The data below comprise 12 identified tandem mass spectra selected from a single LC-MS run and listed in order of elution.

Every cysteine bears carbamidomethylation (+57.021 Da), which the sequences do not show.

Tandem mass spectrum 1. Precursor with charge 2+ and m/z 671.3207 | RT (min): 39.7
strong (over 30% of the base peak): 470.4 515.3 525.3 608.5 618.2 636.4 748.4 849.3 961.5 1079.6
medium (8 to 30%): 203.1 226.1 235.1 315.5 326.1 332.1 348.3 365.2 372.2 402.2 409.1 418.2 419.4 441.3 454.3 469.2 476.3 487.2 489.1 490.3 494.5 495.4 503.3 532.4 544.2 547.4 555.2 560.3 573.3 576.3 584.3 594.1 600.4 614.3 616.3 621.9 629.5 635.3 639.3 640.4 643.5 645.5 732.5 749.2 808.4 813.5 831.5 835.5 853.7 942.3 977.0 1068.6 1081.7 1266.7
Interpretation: YVTETSTAAAGDR
Certainty: firm
Neutral mass: 1340.627 Da; Residues the ladder does not order: Y1-V2, T3-E4, S6-T7, A10-R13
Ions assigned: 849.3 [y9] | 1079.6 [y11] | 748.4 [y8] | 961.5 [y10-NH3] | 418.2 [y4] | 560.3 [y6] | 235.1 [a2] | 576.3 [b5-H2O] | 835.5 [b8-H2O] | 831.5 [y9-H2O]

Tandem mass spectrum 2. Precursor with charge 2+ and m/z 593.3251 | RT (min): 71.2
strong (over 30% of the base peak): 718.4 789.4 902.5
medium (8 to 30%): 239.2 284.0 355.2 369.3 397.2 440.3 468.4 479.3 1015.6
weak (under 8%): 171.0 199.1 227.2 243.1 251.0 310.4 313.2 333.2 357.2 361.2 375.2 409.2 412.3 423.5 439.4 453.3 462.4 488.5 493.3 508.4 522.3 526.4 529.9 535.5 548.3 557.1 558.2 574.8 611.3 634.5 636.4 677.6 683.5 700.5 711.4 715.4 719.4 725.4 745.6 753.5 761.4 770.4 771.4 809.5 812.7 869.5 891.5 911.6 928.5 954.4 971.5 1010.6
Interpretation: AVLIAPDETEK
Certainty: firm
Neutral mass: 1184.636 Da; Residues the ladder does not order: A1-V2, P6-E8, T9-K11
Ions assigned: 789.4 [y7] | 718.4 [y6] | 902.5 [y8] | 468.4 [b5] | 284.0 [b3] | 397.2 [b4] | 369.3 [a4] | 1015.6 [y9] | 440.3 [a5] | 719.4 [y6 isotope] | 809.5 [b8] | 771.4 [y7-H2O]

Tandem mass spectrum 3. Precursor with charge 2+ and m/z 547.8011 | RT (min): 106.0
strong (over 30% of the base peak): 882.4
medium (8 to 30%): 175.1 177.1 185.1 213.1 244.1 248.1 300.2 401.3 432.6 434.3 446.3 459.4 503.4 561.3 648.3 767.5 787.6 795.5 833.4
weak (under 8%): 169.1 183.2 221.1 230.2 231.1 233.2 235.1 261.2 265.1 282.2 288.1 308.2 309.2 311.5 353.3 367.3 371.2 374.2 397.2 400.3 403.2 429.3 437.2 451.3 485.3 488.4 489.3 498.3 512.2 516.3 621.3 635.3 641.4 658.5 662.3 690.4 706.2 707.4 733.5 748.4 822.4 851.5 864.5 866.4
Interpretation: VLSFSGPYPK
Certainty: firm
Neutral mass: 1093.588 Da; Residues the ladder does not order: G6-Y8, P9-K10
Ions assigned: 882.4 [y8] | 648.3 [y6] | 185.1 [a2] | 213.1 [b2] | 561.3 [y5] | 300.2 [b3] | 244.1 [y2] | 795.5 [y7] | 833.4 [b8-H2O] | 516.3 [b5-H2O] | 851.5 [b8] | 429.3 [b4-H2O] | 282.2 [b3-H2O] | 498.3 [y9++]

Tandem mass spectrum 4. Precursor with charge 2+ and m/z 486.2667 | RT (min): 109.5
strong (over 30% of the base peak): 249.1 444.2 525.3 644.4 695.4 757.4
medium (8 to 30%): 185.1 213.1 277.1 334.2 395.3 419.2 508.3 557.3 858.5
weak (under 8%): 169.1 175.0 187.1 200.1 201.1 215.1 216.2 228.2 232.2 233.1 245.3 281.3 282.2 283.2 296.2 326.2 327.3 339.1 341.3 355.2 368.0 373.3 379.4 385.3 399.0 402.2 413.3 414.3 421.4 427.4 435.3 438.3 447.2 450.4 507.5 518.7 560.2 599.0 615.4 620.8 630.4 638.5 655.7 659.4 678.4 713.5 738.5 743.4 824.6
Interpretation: LYGISSFGK
Certainty: firm
Neutral mass: 970.519 Da; Residues the ladder does not order: S6-K9
Ions assigned: 695.4 [y7] | 525.3 [y5] | 249.1 [a2] | 508.3 [y5-NH3] | 277.1 [b2] | 858.5 [y8] | 334.2 [b3] | 419.2 [a4] | 438.3 [y4] | 638.5 [y6] | 447.2 [b4] | 678.4 [y7-NH3] | 187.1 [y2-NH3]

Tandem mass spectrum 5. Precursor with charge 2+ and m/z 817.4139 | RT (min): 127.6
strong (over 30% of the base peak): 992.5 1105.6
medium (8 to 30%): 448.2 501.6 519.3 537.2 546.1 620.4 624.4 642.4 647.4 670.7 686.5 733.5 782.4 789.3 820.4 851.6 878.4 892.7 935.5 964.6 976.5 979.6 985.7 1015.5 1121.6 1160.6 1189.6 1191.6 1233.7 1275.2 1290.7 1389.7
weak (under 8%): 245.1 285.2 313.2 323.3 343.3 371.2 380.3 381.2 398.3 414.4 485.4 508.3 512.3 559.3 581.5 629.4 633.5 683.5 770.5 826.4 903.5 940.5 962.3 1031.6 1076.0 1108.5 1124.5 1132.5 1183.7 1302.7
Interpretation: LMVGQLGDSLTAEDGK
Certainty: firm
Neutral mass: 1632.813 Da; Residues the ladder does not order: L1-M2, E13-K16
Ions assigned: 992.5 [y10] | 1105.6 [y11] | 642.4 [b6] | 1290.7 [y13] | 935.5 [y9] | 1389.7 [y14] | 820.4 [y8] | 624.4 [b6-H2O] | 1233.7 [y12] | 733.5 [y7] | 519.3 [y5] | 620.4 [y6] | 448.2 [y4] | 686.5 [y14-H2O++] | 512.3 [b5-NH3] | 245.1 [b2]

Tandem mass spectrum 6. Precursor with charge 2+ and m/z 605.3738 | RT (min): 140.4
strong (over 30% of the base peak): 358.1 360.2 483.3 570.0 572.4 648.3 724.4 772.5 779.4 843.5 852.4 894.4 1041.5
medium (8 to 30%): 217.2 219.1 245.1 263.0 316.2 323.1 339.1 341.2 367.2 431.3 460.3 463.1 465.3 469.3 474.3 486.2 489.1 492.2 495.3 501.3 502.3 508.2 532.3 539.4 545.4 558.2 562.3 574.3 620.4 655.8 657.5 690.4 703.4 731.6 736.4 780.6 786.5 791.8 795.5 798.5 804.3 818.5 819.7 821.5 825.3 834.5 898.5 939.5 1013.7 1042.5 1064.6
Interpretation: VPGLASIIVGQR
Certainty: good
Neutral mass: 1208.733 Da; Residues the ladder does not order: V1-P2, G3-L4, S6-I7, I8-V9, G10-R12
Ions assigned: 843.5 [y8] | 772.5 [y7] | 360.2 [y3] | 572.4 [y5] | 1013.7 [y10] | 620.4 [b7-H2O] | 939.5 [y9-NH3] | 367.2 [b4]

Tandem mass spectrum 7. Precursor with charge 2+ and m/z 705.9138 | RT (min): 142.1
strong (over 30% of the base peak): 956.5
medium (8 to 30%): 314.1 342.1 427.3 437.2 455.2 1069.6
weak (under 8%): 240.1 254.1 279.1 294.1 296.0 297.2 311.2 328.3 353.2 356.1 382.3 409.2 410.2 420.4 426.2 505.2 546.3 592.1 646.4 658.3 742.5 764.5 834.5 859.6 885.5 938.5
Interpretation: GAGGVIPPNAALVFK
Certainty: good
Neutral mass: 1409.813 Da; Residues the ladder does not order: G1-V5, P8-K15
Ions assigned: 956.5 [y9] | 455.2 [b6] | 1069.6 [y10] | 342.1 [b5] | 427.3 [a6] | 314.1 [a5] | 437.2 [b6-H2O] | 859.6 [y8]

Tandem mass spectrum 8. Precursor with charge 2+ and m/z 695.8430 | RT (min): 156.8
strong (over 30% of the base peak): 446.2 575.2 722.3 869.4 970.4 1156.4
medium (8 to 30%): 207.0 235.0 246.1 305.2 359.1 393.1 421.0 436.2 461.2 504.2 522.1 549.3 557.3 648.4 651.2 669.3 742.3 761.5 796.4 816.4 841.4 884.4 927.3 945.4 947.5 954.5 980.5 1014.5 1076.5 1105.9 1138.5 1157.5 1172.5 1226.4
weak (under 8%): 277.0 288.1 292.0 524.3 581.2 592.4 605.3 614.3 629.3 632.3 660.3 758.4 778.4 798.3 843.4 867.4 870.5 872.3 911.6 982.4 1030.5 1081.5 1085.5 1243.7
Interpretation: YAGETFFESLAR
Certainty: firm
Neutral mass: 1389.671 Da; Residues the ladder does not order: A11-R12
Ions assigned: 722.3 [y6] | 970.4 [y8] | 869.4 [y7] | 1156.4 [y10] | 575.2 [y5] | 446.2 [y4] | 651.2 [b6-H2O] | 235.0 [b2] | 522.1 [b5] | 207.0 [a2] | 359.1 [y3] | 504.2 [b5-H2O] | 945.4 [b8] | 393.1 [a4] | 421.0 [b4] | 557.3 [y5-H2O] | 1138.5 [y10-H2O] | 669.3 [b6] | 1157.5 [y10 isotope] | 246.1 [y2] | 927.3 [b8-H2O] | 816.4 [b7] | 1081.5 [y9-H2O] | 798.3 [b7-H2O] | 292.0 [b3] | 870.5 [y7 isotope] | 614.3 [y11++] | 605.3 [y11-H2O++]

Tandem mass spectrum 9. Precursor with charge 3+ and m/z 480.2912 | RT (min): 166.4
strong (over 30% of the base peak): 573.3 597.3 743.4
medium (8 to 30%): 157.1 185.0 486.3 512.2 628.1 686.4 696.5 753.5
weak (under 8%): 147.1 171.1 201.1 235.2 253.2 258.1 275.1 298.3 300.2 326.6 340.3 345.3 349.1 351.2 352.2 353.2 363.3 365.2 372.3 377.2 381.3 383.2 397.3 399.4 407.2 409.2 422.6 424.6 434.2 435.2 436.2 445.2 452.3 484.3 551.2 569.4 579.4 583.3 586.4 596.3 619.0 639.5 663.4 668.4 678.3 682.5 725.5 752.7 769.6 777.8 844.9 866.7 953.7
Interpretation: AIIADLVGLSPLEK
Certainty: firm
Neutral mass: 1437.852 Da; Residues the ladder does not order: A1-I2, A4-D5, P11-E13
Ions assigned: 743.4 [y7] | 573.3 [y5] | 597.3 [b6] | 696.5 [b7] | 753.5 [b8] | 486.3 [y4] | 185.0 [b2] | 157.1 [a2] | 686.4 [y6] | 628.1 [y12++] | 484.3 [b5] | 298.3 [b3] | 866.7 [b9] | 953.7 [b10] | 668.4 [y6-H2O] | 579.4 [b6-H2O] | 147.1 [y1] | 351.2 [b4-H2O] | 258.1 [y2-H2O]

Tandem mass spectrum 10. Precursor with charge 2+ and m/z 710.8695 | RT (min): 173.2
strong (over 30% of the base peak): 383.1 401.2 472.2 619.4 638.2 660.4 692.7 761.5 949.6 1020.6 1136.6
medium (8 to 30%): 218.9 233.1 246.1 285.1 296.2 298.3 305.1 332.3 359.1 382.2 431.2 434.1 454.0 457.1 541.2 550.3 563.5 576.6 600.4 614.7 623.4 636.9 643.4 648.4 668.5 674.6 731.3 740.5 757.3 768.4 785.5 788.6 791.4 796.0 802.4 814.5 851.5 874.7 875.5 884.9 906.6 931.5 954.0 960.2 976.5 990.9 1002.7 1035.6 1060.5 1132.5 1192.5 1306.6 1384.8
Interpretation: NGLDFLAAFAPER
Certainty: firm
Neutral mass: 1419.724 Da; Residues the ladder does not order: G2-L3, D4-F5, P11-R13
Ions assigned: 472.2 [y4] | 401.2 [y3] | 761.5 [y7] | 1020.6 [b10] | 949.6 [b9] | 1136.6 [y10] | 619.4 [y5] | 660.4 [b6] | 383.1 [b4-NH3] | 931.5 [b9-H2O] | 785.5 [b8-NH3] | 874.7 [y8] | 731.3 [b7] | 643.4 [b6-NH3] | 285.1 [b3] | 802.4 [b8] | 875.5 [y8 isotope] | 382.2 [b4-H2O] | 1306.6 [y12]

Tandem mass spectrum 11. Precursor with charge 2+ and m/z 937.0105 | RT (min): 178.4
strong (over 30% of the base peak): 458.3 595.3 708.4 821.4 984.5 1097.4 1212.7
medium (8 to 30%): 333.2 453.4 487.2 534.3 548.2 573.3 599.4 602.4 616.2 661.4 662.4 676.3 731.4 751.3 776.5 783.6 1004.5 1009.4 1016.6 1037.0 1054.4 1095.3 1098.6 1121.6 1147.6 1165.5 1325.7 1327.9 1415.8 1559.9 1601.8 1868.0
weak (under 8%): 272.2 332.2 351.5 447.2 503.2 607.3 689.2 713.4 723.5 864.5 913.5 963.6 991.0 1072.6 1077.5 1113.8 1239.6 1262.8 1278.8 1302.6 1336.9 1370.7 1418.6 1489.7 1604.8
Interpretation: LGVDYIDLYLIHWPR
Certainty: firm
Neutral mass: 1872.006 Da; Residues the ladder does not order: L1-Y5, P14-R15
Ions assigned: 595.3 [y4] | 1212.7 [y9] | 708.4 [y5] | 984.5 [y7] | 458.3 [y3] | 821.4 [y6] | 1097.4 [y8] | 1601.8 [b13] | 548.2 [b5] | 776.5 [b7] | 1325.7 [y10] | 1415.8 [b12] | 1147.6 [b10-H2O] | 1165.5 [b10] | 661.4 [b6] | 1278.8 [b11] | 272.2 [y2]

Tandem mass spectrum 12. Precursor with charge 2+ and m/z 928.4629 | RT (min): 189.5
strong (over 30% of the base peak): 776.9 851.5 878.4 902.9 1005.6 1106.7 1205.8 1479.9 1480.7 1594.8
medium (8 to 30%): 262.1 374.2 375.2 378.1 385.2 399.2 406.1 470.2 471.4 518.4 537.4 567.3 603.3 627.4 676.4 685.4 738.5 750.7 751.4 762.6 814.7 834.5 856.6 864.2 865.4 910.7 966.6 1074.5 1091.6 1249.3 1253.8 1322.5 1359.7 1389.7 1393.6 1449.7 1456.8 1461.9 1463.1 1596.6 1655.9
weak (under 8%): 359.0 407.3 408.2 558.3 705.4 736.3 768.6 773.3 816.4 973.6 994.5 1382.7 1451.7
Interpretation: NFDPEFTGADLLELFK
Certainty: firm
Neutral mass: 1854.911 Da; Residues the ladder does not order: N1-F2, G8-D10, L11-E13, L14-K16
Ions assigned: 1594.8 [y14] | 1106.7 [y10] | 1479.9 [y13] | 1005.6 [y9] | 851.5 [b7] | 518.4 [y4-H2O] | 603.3 [b5] | 834.5 [b7-NH3] | 1253.8 [y11] | 627.4 [y11++] | 1461.9 [y13-H2O] | 1449.7 [b13] | 262.1 [b2] | 762.6 [y6] | 1382.7 [y12] | 407.3 [y3]

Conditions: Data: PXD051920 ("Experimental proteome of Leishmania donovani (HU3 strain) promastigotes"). The sample analysed here came from Leishmania donovani. Mid-log promastigotes lysed in SDS/urea buffer; S-Trap trypsin digestion or short-run SDS-PAGE in-gel digestion with trypsin or chymotrypsin; C18 desalting; nanoLC (180 min gradient, C18) on LTQ-Orbitrap Velos Pro, top-20 DDA with dynamic exclusion. Conditions of this sample: strain: HU3; material: promastigote cells; time: mid-logarithmic growth phase; medium: RPMI with 10% fetal bovine serum and hemin. Protease used: trypsin. Data acquired on LTQ Orbitrap Velos. MS2 resolution: low (0.5 m/z tolerance).